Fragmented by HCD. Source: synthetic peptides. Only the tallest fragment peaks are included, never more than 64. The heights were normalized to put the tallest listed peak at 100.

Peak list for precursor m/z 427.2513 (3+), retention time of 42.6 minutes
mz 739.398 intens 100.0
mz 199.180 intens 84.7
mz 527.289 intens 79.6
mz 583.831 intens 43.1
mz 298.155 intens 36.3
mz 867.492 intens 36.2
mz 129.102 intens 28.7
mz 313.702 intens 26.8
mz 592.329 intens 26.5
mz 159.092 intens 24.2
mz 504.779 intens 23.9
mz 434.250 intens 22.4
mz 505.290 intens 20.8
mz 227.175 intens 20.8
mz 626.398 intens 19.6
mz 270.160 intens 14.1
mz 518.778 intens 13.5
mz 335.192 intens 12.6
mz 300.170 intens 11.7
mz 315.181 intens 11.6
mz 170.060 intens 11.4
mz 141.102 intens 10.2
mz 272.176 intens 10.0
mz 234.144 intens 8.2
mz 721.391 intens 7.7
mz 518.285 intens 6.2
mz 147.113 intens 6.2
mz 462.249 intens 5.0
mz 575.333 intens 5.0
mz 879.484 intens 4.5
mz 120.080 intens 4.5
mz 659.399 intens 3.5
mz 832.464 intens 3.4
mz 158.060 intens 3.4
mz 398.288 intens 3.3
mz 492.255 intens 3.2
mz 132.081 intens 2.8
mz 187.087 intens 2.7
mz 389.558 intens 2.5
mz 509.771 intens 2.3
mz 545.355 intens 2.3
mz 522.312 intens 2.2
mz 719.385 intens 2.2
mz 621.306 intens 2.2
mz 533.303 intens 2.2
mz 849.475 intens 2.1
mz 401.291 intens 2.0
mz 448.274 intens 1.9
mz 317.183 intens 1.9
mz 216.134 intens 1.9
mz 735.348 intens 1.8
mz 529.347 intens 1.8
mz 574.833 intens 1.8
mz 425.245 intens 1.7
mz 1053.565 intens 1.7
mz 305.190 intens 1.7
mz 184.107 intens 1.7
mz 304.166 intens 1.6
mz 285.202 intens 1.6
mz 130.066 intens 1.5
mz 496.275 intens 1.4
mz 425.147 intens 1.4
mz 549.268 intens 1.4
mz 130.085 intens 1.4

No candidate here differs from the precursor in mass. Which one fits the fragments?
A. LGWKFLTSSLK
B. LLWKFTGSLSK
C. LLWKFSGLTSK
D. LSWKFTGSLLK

Answer: C

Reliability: 99%
Peak assignments:
739.398 → y7
199.180 → a2
527.289 → y9(2+)
583.831 → y10(2+)
867.492 → y8
129.102 → y1-18
592.329 → y6
434.250 → y8(2+)
227.175 → b2
518.778 → y9-17(2+)
335.192 → y3
300.170 → internal LW
315.181 → internal WK
272.176 → internal LW-28
234.144 → y2
721.391 → y7-18
518.285 → y9-18(2+)
147.113 → y1
462.249 → internal WKF
575.333 → internal LWKF
120.080 → imm F
832.464 → b7
389.558 → y10(3+)
849.475 → y8-18
448.274 → y4
317.183 → y3-18
216.134 → y2-18
425.245 → y8-18(2+)
1053.565 → y9
130.085 → y1-17